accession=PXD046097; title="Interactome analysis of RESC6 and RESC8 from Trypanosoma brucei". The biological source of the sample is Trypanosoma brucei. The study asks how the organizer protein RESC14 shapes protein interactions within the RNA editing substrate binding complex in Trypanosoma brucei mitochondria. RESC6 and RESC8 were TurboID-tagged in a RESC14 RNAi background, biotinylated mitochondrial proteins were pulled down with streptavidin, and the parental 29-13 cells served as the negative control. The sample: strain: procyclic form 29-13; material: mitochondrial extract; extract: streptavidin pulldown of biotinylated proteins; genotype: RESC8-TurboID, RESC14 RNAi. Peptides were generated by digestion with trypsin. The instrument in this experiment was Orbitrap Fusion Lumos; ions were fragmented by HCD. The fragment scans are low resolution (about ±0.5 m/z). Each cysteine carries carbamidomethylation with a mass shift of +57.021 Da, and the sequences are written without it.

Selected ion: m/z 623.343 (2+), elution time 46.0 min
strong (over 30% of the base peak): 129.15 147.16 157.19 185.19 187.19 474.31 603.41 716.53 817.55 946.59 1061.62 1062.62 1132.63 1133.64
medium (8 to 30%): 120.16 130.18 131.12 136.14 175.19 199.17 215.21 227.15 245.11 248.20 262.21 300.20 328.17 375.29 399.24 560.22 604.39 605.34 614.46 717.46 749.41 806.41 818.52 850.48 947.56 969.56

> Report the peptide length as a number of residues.
The peptide is 11 residues long.

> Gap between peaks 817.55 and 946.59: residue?
The gap amounts to 129.04; the matching residue is glutamate (E) at residue mass 129.04.

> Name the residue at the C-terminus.
Arginine (R).

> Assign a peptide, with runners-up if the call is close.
{"IADETLEVISR": 0.99}

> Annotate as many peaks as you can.
* 157.19 = a2
* 175.19 = y1
* 185.19 = b2
* 245.11 = y2-NH3
* 262.21 = y2
* 300.20 = b3
* 375.29 = y3
* 474.31 = y4
* 603.41 = y5
* 604.39 = y5 M+1
* 614.46 = p-H2O++
* 716.53 = y6
* 717.46 = y6 M+1
* 817.55 = y7
* 818.52 = y7 M+1
* 946.59 = y8
* 947.56 = y8 M+1
* 1061.62 = y9
* 1062.62 = y9 M+1
* 1132.63 = y10
* 1133.64 = y10 M+1

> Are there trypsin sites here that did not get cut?
None present.

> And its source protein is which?
Succinate dehydrogenase subunit (Tb08.26E13.310, Q57X18), residues 297 to 307.

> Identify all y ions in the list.
y1, y2, y3, y4, y5, y6, y7, y8, y9 and y10.